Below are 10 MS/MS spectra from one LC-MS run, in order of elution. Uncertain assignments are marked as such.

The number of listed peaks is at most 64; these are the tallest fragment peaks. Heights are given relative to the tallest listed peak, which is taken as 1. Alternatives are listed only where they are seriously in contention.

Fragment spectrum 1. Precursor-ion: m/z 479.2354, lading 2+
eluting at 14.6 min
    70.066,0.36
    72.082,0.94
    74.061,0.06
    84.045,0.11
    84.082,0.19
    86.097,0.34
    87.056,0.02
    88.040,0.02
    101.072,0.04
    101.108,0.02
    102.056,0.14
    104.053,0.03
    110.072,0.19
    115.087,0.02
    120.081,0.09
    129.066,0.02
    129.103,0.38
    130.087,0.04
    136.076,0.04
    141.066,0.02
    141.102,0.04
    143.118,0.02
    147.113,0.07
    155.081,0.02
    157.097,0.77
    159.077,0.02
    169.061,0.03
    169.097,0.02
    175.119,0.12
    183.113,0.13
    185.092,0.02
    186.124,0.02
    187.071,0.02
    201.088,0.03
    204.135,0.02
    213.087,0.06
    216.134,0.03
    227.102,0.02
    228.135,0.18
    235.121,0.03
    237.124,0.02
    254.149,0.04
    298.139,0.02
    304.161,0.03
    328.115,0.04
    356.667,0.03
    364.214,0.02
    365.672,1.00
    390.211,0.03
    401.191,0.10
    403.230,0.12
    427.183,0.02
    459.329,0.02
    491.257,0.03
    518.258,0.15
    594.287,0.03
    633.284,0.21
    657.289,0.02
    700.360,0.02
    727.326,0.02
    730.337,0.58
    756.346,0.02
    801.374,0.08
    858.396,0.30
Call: VGAPDDVER, 99%
Fragment assignments: imm P at 70.066 | imm V at 72.082 | imm E-H2O at 84.045 | imm D at 88.040 | internal-GA-CO at 101.072 | imm E at 102.056 | internal-GA at 129.066 | a2+ at 129.103 | internal-AP-CO at 141.102 | b2+ at 157.097 | internal-AP at 169.097 | y1+ at 175.119 | internal-PD-CO at 185.092 | internal-PD at 213.087 | b3+ at 228.135 | y2+ at 304.161 | internal-PDD at 328.115 | y6-H2O++ at 356.667 | y6++ at 365.672 | y7++ at 401.191 | y3+ at 403.230 | internal-PDDV at 427.183 | y4+ at 518.258 | y5+ at 633.284 | y6+ at 730.337 | y7+ at 801.374 | y8+ at 858.396

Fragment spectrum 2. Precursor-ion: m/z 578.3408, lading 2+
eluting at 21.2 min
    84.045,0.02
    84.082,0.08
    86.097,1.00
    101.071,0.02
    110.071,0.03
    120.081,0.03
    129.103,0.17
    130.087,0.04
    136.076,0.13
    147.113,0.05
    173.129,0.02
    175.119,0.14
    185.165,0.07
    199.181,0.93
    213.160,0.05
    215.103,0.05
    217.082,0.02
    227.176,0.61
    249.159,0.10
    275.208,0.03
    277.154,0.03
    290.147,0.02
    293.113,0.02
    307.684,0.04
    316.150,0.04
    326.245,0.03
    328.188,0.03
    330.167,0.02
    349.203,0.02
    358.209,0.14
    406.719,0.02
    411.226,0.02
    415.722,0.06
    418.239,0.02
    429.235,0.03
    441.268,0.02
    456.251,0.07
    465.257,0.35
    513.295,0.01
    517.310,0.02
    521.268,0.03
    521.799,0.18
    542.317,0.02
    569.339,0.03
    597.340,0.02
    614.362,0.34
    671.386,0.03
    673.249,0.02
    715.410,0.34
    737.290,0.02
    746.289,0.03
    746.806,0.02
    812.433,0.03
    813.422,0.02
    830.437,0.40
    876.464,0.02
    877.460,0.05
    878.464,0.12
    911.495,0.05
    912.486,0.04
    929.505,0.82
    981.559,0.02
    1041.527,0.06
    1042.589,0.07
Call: (ac)-IAVDTNIVLR, 45%
Fragment assignments: imm L/I at 86.097 | y1+ at 175.119 | internal-VDT at 316.150 | internal-IVL at 326.245 | y7-H2O++ at 406.719 | y8++ at 465.257 | parent-H2O++ at 569.339 | y7-H2O+ at 812.433 | y7-NH3+ at 813.422 | y8-H2O+ at 911.495 | y8-NH3+ at 912.486 | y8+ at 929.505 | b9+ at 981.559

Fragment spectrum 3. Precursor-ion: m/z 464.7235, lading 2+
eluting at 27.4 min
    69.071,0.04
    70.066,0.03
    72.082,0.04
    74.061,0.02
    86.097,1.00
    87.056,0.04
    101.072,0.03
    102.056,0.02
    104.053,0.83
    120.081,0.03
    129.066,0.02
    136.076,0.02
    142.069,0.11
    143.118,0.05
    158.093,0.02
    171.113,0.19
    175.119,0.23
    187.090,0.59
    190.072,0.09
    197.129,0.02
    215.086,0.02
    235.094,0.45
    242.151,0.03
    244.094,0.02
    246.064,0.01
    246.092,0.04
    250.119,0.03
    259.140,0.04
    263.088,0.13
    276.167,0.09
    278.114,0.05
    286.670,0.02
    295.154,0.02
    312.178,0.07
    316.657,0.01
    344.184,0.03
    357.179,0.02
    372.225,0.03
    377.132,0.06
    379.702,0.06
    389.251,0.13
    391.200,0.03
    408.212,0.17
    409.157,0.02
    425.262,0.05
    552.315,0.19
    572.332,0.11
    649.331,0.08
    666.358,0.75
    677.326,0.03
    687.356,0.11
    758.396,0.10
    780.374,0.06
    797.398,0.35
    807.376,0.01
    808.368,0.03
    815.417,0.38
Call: MMNYLTR, 99%
Fragment assignments: imm T at 74.061 | imm L/I at 86.097 | imm N at 87.056 | imm M at 104.053 | imm Y at 136.076 | y1-NH3+ at 158.093 | y1+ at 175.119 | a2+ at 235.094 | internal-MN at 246.092 | internal-NY-CO at 250.119 | y2-NH3+ at 259.140 | b2+ at 263.088 | y2+ at 276.167 | internal-NY at 278.114 | y3-NH3+ at 372.225 | b3+ at 377.132 | y3+ at 389.251 | internal-NYL at 391.200 | internal-MNY at 409.157 | y4+ at 552.315 | y5-NH3+ at 649.331 | y5+ at 666.358 | y6-NH3+ at 780.374 | y6+ at 797.398
Likely interfering peptide: IGADFLHR/2 at m/z 464.75, with b2+ at 171.113 | b3+ at 242.151 | y2+ at 312.178 | b4+ at 357.179 | y3+ at 425.262 | y4+ at 572.332 | y5+ at 687.356 | y6+ at 758.396 | y7+ at 815.417

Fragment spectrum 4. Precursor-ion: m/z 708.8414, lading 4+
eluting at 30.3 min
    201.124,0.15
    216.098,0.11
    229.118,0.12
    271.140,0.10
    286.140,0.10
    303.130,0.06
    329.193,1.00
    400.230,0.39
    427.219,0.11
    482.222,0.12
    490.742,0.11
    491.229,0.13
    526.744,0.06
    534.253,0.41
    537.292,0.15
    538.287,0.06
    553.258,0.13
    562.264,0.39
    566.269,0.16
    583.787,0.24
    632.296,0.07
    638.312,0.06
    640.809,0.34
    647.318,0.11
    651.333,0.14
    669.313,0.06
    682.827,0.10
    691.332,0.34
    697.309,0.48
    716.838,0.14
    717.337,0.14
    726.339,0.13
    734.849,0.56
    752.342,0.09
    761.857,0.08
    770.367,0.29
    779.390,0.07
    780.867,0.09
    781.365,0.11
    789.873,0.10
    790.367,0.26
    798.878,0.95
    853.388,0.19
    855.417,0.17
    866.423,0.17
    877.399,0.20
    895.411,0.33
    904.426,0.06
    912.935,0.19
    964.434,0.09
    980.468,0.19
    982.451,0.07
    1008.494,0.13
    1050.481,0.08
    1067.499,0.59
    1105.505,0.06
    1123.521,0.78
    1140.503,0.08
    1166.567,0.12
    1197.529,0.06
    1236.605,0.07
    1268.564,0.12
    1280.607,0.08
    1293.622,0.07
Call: AAQTGHMPTIDLGASTNVSNSQNHAPGR, 99%
Fragment assignments: internal-ID-CO at 201.124 | internal-TN at 216.098 | internal-ID at 229.118 | b3+ at 271.140 | internal-DLG at 286.140 | internal-STN at 303.130 | y3+ at 329.193 | y4+ at 400.230 | internal-PTID at 427.219 | y9-NH3++ at 482.222 | y9++ at 490.742 | y10++ at 534.253 | y5+ at 537.292 | y5+ isotope at 538.287 | b11-H2O++ at 553.258 | b11++ at 562.264 | b6+ at 566.269 | y11++ at 583.787 | y12-NH3++ at 632.296 | b13-H2O++ at 638.312 | y12++ at 640.809 | b13++ at 647.318 | y6+ at 651.333 | a7+ at 669.313 | y13++ at 691.332 | b7+ at 697.309 | y14++ at 734.849 | y15-NH3++ at 761.857 | y15++ at 770.367 | y7+ at 779.390 | y16-H2O++ at 789.873 | y16-NH3++ at 790.367 | y16++ at 798.878 | y17++ at 855.417 | y8+ at 866.423 | b9-H2O+ at 877.399 | b9+ at 895.411 | y18-NH3++ at 904.426 | y18++ at 912.935 | y9+ at 980.468 | b10+ at 1008.494 | y10-NH3+ at 1050.481 | y10+ at 1067.499 | b11-H2O+ at 1105.505 | b11+ at 1123.521 | y11+ at 1166.567 | b12+ at 1236.605 | y12+ at 1280.607 | b13+ at 1293.622

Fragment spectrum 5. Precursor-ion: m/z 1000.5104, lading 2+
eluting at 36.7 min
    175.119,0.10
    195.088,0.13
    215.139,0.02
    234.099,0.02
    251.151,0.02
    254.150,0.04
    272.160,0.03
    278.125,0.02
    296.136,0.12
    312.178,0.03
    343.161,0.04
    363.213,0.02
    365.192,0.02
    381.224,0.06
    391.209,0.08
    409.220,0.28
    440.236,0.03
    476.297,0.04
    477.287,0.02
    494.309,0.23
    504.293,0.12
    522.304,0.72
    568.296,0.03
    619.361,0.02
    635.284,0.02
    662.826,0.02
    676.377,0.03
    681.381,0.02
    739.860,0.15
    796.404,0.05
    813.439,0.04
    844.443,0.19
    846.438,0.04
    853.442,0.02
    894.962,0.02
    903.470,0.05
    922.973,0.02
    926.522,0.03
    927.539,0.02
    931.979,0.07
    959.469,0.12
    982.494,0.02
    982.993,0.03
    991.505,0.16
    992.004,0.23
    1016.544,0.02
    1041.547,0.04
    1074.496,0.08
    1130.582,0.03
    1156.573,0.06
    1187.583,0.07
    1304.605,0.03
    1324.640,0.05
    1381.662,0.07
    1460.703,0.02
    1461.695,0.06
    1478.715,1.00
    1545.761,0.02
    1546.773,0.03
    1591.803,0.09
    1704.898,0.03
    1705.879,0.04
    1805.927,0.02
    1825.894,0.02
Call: HGTLLPGHIDDYLQQHR, 99%
Fragment assignments: y1+ at 175.119 | b2+ at 195.088 | internal-TL at 215.139 | internal-HI at 251.151 | internal-GTL-H2O at 254.150 | internal-GTL at 272.160 | b3-H2O+ at 278.125 | b3+ at 296.136 | y2+ at 312.178 | a4+ at 381.224 | b4-H2O+ at 391.209 | b4+ at 409.220 | y3+ at 440.236 | a5+ at 494.309 | b5-H2O+ at 504.293 | b5+ at 522.304 | y4+ at 568.296 | b6+ at 619.361 | internal-PGHIDD at 635.284 | y10++ at 662.826 | b7+ at 676.377 | y5+ at 681.381 | y12++ at 739.860 | y13++ at 796.404 | b8+ at 813.439 | y6+ at 844.443 | y15-NH3++ at 894.962 | y15++ at 903.470 | y16-H2O++ at 922.973 | b9+ at 926.522 | b9+ isotope at 927.539 | y16++ at 931.979 | y7+ at 959.469 | parent-H2O++ at 991.505 | parent-NH3++ at 992.004 | b10+ at 1041.547 | y8+ at 1074.496 | b11+ at 1156.573 | y9+ at 1187.583 | y10+ at 1324.640 | y11+ at 1381.662 | y12-H2O+ at 1460.703 | y12-NH3+ at 1461.695 | y12+ at 1478.715 | y13+ at 1591.803 | y15+ at 1805.927 | b16+ at 1825.894

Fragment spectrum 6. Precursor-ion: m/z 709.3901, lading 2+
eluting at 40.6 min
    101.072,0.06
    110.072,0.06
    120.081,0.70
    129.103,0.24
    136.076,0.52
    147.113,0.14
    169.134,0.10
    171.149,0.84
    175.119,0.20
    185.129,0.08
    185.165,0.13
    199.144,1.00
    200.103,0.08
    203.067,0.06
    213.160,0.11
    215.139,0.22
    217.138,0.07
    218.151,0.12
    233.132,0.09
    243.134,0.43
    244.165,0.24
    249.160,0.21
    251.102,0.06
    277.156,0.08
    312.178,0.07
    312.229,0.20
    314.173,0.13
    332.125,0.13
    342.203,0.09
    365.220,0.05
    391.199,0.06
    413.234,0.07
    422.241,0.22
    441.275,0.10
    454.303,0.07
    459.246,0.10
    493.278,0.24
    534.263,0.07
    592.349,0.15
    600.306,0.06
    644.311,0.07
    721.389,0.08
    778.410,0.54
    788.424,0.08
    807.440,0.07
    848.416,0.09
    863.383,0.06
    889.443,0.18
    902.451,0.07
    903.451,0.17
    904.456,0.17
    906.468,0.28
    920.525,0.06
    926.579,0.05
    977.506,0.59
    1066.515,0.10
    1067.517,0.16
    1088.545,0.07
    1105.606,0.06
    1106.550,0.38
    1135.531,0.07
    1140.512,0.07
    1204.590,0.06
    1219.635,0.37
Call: VVLEAQGEVAGFAK, 99%
Fragment assignments: imm Q at 101.072 | imm F at 120.081 | y1-H2O+ at 129.103 | y1+ at 147.113 | a2+ at 171.149 | internal-VL-CO at 185.165 | b2+ at 199.144 | internal-AQ at 200.103 | internal-VL at 213.160 | internal-LE-CO at 215.139 | y2+ at 218.151 | internal-LE at 243.134 | b3+ at 312.229 | internal-LEA at 314.173 | internal-VLE at 342.203 | y3+ at 365.220 | internal-VLEA at 413.234 | y4+ at 422.241 | b4+ at 441.275 | y5+ at 493.278 | y6+ at 592.349 | y7+ at 721.389 | y8+ at 778.410 | y9-NH3+ at 889.443 | y9+ at 906.468 | y10+ at 977.506 | y11-H2O+ at 1088.545 | y11+ at 1106.550 | y12+ at 1219.635

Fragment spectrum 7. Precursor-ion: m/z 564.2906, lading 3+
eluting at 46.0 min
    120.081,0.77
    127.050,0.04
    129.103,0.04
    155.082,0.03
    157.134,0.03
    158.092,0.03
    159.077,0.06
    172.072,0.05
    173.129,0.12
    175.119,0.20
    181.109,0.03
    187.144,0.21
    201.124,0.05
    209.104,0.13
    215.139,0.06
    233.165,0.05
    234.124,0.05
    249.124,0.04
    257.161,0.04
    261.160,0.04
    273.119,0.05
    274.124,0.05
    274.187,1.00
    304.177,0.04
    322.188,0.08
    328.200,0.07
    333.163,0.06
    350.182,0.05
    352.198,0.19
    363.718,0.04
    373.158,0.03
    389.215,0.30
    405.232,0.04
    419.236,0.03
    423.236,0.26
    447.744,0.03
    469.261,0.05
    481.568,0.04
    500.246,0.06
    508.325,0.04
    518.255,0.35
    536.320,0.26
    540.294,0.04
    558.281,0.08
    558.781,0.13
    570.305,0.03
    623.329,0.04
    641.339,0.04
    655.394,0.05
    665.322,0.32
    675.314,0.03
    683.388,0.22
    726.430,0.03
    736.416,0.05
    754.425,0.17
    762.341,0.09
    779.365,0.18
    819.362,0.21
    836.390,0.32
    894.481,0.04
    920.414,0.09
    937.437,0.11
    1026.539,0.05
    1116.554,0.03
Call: TIHALFATGNFEDVR, 99%
Fragment assignments: imm F at 120.081 | y1-NH3+ at 158.092 | internal-TG at 159.077 | internal-GN at 172.072 | y1+ at 175.119 | internal-HA-CO at 181.109 | a2+ at 187.144 | internal-HA at 209.104 | b2+ at 215.139 | internal-LF-CO at 233.165 | y2-NH3+ at 257.161 | internal-LF at 261.160 | internal-TGN at 273.119 | y2+ at 274.187 | internal-IHA at 322.188 | y5++ at 333.163 | b3+ at 352.198 | y3+ at 389.215 | b8-H2O++ at 419.236 | b4+ at 423.236 | b9-H2O++ at 447.744 | internal-HALF at 469.261 | y4-H2O+ at 500.246 | a5+ at 508.325 | y4+ at 518.255 | b5+ at 536.320 | a6+ at 655.394 | y5+ at 665.322 | b6+ at 683.388 | a7+ at 726.430 | b7-H2O+ at 736.416 | b7+ at 754.425 | y6-NH3+ at 762.341 | y6+ at 779.365 | y7-NH3+ at 819.362 | y7+ at 836.390 | b9-H2O+ at 894.481 | y8-NH3+ at 920.414 | y8+ at 937.437 | b10+ at 1026.539

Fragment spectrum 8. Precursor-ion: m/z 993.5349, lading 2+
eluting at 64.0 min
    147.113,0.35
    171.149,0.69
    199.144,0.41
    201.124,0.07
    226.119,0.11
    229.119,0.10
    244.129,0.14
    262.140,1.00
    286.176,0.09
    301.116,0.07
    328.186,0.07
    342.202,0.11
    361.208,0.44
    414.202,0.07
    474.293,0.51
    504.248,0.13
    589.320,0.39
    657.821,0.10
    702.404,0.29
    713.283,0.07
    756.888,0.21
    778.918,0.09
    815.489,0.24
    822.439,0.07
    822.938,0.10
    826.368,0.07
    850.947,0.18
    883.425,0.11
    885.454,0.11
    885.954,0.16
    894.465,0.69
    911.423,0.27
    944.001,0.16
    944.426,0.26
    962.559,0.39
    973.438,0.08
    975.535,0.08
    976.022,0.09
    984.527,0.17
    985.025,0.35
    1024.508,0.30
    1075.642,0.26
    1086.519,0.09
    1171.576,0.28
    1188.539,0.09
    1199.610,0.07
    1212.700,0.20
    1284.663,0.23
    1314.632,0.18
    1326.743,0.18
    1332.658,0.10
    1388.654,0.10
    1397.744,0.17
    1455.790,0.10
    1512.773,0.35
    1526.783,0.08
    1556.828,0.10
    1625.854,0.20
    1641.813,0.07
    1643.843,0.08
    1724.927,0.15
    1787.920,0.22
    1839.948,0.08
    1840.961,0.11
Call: VVSGSTENHLFLLDLVDK, 99%
Fragment assignments: y1+ at 147.113 | a2+ at 171.149 | b2+ at 199.144 | internal-LD-CO at 201.124 | internal-LD at 229.119 | y2-H2O+ at 244.129 | y2+ at 262.140 | b3+ at 286.176 | internal-DLV at 328.186 | internal-LLD at 342.202 | y3+ at 361.208 | y4+ at 474.293 | b10-NH3++ at 504.248 | y5+ at 589.320 | y6+ at 702.404 | b14++ at 756.888 | y13++ at 778.918 | y7+ at 815.489 | y14++ at 822.439 | y14++ isotope at 822.938 | y15++ at 850.947 | a9+ at 883.425 | y16-H2O++ at 885.454 | y16-NH3++ at 885.954 | y16++ at 894.465 | b9+ at 911.423 | y17++ at 944.001 | y8+ at 962.559 | parent-H2O++ at 984.527 | parent-NH3++ at 985.025 | b10+ at 1024.508 | y9+ at 1075.642 | b11+ at 1171.576 | y10+ at 1212.700 | b12+ at 1284.663 | y11+ at 1326.743 | b13+ at 1397.744 | y12+ at 1455.790 | b14+ at 1512.773 | y13+ at 1556.828 | b15+ at 1625.854 | b16+ at 1724.927 | y16+ at 1787.920 | b17+ at 1839.948 | b17+ isotope at 1840.961

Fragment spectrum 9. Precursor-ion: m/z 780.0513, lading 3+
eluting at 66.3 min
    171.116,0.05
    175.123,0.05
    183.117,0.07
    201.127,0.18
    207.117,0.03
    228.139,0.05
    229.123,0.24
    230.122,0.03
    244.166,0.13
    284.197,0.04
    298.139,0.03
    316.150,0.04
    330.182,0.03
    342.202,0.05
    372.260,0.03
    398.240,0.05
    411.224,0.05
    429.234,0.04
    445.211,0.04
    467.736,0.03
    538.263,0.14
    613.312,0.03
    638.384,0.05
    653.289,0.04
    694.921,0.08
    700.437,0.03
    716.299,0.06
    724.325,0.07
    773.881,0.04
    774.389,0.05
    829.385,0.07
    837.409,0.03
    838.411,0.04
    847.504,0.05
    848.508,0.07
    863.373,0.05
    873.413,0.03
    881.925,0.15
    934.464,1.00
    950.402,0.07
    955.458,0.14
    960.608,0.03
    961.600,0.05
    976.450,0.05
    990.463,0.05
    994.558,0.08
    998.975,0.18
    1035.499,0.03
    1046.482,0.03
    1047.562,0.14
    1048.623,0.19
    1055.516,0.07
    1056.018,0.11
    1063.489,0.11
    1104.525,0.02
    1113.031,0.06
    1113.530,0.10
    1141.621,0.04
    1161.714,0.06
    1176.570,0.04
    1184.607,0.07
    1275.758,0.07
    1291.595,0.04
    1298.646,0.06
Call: LDLSFSETFNHIPLADAYER, 99%
Fragment assignments: internal-LS-H2O at 183.117 | internal-LS at 201.127 | internal-DL at 229.123 | internal-DL isotope at 230.122 | internal-DLS-H2O at 298.139 | internal-DLS at 316.150 | b3+ at 342.202 | b4-H2O+ at 411.224 | b4+ at 429.234 | y8++ at 467.736 | y4+ at 538.263 | y5+ at 653.289 | y6+ at 724.325 | y13++ at 773.881 | y13++ isotope at 774.389 | y7+ at 837.409 | y14++ at 838.411 | y15-NH3++ at 873.413 | y15++ at 881.925 | y8+ at 934.464 | y16++ at 955.458 | y17-NH3++ at 990.463 | y17++ at 998.975 | y18++ at 1055.516 | y18++ isotope at 1056.018 | y19-NH3++ at 1104.525 | y19++ at 1113.031 | y19++ isotope at 1113.530 | y10+ at 1184.607 | b11+ at 1291.595 | y11+ at 1298.646
Likely interfering peptide: GILNLSLFSQLKPK/2 at m/z 779.47, with b2+ at 171.116 | y2+ at 244.166 | b3+ at 284.197 | y3+ at 372.260 | b4+ at 398.240 | y6+ at 700.437 | y7+ at 847.504

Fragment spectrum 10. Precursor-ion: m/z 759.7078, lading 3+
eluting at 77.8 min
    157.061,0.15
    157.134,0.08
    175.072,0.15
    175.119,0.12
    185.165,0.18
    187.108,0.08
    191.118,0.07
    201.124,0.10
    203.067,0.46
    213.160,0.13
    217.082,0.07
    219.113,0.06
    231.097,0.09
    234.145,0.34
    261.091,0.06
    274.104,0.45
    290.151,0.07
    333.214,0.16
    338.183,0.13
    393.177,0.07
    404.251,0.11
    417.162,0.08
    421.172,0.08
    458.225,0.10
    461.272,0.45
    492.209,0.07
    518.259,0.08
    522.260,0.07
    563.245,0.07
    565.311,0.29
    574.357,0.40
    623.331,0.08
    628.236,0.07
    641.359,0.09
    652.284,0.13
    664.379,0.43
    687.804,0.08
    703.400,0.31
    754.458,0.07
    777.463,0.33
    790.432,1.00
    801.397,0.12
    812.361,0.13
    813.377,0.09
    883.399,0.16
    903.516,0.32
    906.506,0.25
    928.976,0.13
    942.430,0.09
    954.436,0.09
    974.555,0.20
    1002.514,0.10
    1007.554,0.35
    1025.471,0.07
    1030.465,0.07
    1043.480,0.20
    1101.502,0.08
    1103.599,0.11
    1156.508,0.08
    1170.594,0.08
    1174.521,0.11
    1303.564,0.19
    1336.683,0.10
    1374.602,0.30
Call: SDAFAAIHETMEALSEIGAVSK, 99%
Fragment assignments: a2+ at 175.072 | internal-VS at 187.108 | internal-AF-CO at 191.118 | internal-LS at 201.124 | b2+ at 203.067 | internal-SE at 217.082 | internal-AF at 219.113 | internal-ET at 231.097 | y2+ at 234.145 | internal-ME at 261.091 | b3+ at 274.104 | internal-AFA at 290.151 | y3+ at 333.214 | a4+ at 393.177 | y4+ at 404.251 | b4+ at 421.172 | y5+ at 461.272 | b5+ at 492.209 | b6+ at 563.245 | y6+ at 574.357 | b12++ at 652.284 | b13++ at 687.804 | y7+ at 703.400 | y8+ at 790.432 | y15++ at 801.397 | y9+ at 903.516 | y18++ at 928.976 | b9+ at 942.430 | y10+ at 974.555 | y19++ at 1002.514 | b10-H2O+ at 1025.471 | b10+ at 1043.480 | y11+ at 1103.599 | b11-H2O+ at 1156.508 | b11+ at 1174.521 | b12+ at 1303.564 | b13+ at 1374.602
Likely interfering peptide: LVAENLISVDDVTEIVNLYR/3 at m/z 759.08, with y1+ at 175.119 | b2+ at 213.160 | y2+ at 338.183 | y4+ at 565.311 | y5+ at 664.379 | y6+ at 777.463 | y7+ at 906.506 | y8+ at 1007.554 | y11+ at 1336.683

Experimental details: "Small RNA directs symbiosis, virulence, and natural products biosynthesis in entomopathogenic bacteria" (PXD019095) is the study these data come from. The sample was prepared from Photorhabdus laumondii. The study examines how the Hfq-dependent small RNA ArcZ controls specialized metabolite production in entomopathogenic bacteria by base-pairing with the mRNA of the repressor HexA. Label-free proteomics of bacterial cell pellets was used alongside transcriptomics to describe the regulon. The digestion used trypsin. For these measurements the instrument was Q Exactive.